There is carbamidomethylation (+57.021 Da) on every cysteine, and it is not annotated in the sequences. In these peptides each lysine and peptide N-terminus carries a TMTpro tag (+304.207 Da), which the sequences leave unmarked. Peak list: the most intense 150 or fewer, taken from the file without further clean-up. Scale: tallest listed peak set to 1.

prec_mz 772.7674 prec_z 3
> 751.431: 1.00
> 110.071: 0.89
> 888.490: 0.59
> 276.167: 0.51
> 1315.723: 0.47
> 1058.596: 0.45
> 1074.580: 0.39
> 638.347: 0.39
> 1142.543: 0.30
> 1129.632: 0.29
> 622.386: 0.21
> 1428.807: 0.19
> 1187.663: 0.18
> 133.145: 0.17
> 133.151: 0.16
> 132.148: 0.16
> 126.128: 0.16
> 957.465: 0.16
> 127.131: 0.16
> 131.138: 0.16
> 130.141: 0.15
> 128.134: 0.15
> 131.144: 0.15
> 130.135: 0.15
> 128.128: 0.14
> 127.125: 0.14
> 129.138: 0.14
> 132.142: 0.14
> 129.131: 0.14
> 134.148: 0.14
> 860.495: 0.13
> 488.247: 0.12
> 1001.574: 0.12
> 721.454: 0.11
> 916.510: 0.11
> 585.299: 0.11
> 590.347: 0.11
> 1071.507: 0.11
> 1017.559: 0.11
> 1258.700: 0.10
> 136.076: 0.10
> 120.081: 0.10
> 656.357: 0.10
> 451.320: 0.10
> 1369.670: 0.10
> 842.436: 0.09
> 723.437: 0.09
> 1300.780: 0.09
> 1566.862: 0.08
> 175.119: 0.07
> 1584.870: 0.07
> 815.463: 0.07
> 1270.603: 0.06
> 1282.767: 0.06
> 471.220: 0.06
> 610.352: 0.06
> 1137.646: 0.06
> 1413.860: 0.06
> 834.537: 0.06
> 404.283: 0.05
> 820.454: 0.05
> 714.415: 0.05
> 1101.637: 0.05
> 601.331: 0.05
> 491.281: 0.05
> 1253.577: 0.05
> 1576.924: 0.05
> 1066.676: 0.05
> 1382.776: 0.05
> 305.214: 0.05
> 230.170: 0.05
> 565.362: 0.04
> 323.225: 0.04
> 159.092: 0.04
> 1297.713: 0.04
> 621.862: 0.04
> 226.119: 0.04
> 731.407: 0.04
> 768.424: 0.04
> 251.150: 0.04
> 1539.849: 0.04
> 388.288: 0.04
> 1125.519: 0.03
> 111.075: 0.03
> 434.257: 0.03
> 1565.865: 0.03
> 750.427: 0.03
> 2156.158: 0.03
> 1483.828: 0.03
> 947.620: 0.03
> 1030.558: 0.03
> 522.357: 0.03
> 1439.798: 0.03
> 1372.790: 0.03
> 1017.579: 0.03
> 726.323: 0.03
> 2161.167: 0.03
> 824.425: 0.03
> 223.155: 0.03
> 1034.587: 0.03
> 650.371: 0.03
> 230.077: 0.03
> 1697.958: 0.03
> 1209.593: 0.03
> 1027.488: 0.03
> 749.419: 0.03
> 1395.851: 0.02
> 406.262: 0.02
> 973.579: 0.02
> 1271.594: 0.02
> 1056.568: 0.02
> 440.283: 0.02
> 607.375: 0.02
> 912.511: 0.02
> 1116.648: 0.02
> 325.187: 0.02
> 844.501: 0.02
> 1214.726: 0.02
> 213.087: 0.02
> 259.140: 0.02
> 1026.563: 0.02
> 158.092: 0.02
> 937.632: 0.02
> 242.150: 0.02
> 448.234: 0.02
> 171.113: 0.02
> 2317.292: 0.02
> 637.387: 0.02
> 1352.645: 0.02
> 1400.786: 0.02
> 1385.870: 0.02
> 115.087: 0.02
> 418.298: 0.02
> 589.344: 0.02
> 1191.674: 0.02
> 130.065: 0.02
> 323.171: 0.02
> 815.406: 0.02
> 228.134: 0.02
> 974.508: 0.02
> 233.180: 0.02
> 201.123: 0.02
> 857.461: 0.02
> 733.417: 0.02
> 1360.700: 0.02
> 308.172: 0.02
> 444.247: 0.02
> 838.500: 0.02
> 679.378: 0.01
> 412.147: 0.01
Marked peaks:
y1 +R 175.119
y2 +T 276.167
y4 +PD 488.247
y5 +L 601.331
y6 +L 714.415
y7 +T 815.463
y8 +T 916.510
y9 +T 1017.559
y10 +G 1074.580
y11 +L 1187.663
y12 +A 1258.700
y13 +G 1315.723
y14 +L 1428.807
y15 +H 1565.865
b1 +E 434.257
b2 +G 491.281
b3 +F 638.347
b4 +L 751.431
b5 +H 888.490
b6 +L 1001.574
b7 +G 1058.596
b8 +A 1129.632
b9(2+) +L 621.862
b10(2+) +G 650.371
b11 +T 1400.786
y1-NH3 158.092
y2-NH3 259.140
y4-NH3 471.220
y10-H2O 1056.568
y13-H2O 1297.713
b4-H2O 733.417
b11-H2O 1382.776
b12-H2O 1483.828
b13-H2O 1584.870
b14-H2O 1697.958
a1 406.262
a3 610.352
a4 723.437
a5 860.495
a6 973.579
a8 1101.637
a11 1372.790
LG internal 171.113
PD internal 213.087
LH-CO internal 223.155
LGA internal 242.150
LH internal 251.150
HLG internal 308.172
Imm-H 110.071
Imm-F 120.081
cleaved tag 305.214
reporter 126.128
reporter 127.125
reporter 127.131
reporter 128.128
reporter 128.134
reporter 129.131
reporter 129.138
reporter 130.135
reporter 130.141
reporter 131.138
reporter 131.144
reporter 132.142
reporter 132.148
reporter 133.145
reporter 133.151
reporter 134.148
Imm-H isotope 111.075
Peptide: EGFLHLGALGTTTLLPDTR [near certain, 99%]
Elemental formula: C98[13C]7H171N25[15N]2O31; Monoisotopic mass: 2315.2810 Da; Precursor error: -0.3 ppm; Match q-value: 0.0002; Protein: Polypeptide N-acetylgalactosaminyltransferase (Galnt17, A0A9K3Y768); Residues: 507-525; Protein's organism: Rattus norvegicus; Observed mass: 2315.280 Da

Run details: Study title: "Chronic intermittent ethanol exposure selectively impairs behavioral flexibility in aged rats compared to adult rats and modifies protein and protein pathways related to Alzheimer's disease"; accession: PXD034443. This sample is of Rattus norvegicus origin. The sample: material: hippocampus; time: young adult (8 weeks old at start); tmt mix: ethanol gavage and water gavage rats; fraction: 12. Digestion enzyme: trypsin. The instrument in this experiment was Q Exactive HF.